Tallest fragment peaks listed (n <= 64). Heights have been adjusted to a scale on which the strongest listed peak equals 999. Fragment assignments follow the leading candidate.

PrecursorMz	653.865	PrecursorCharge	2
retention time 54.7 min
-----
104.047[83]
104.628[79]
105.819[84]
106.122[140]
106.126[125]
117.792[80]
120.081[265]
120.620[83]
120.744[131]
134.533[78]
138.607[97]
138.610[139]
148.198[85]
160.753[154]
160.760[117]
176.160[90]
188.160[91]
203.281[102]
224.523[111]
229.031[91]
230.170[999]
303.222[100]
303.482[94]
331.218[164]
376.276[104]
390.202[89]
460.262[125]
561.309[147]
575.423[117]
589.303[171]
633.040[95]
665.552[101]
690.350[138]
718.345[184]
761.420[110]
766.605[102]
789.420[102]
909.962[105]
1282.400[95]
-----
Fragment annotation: 376.276 is y1, 331.218 is b1, 460.262 is b2, 589.303 is b3, 718.345 is b4, 303.222 is a1, 561.309 is a3, 690.350 is a4, 230.170 is intact tag
Top candidate: [+229.1629]-TEEEVNK[+229.1629] - very strong, 98%
Elemental formula: C50[13C]8H97N11[15N]2O20
Calculated monoisotopic mass: 1305.7182 Da
Share of listed intensity explained: 40%
Cleavages seen: 5 of 6
Protein match: Kismet, isoform C (kis, B7Z002)
Position in protein: 2232-2238
Taxon: Drosophila melanogaster
Order not fixed by the main ion series: V5-N6

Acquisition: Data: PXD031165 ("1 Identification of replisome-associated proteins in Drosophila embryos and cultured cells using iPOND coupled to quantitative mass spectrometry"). The biological source of the sample is Drosophila melanogaster. Sample details: material: whole embryos; time: 3-5 h after egg laying (post-MZT); extract: iPOND streptavidin pull-down of EdU-labelled nascent chromatin; multiplexed conditions: EdU pulse and thymidine chase replicates. Digestion: trypsin. Peptide fragmentation: HCD.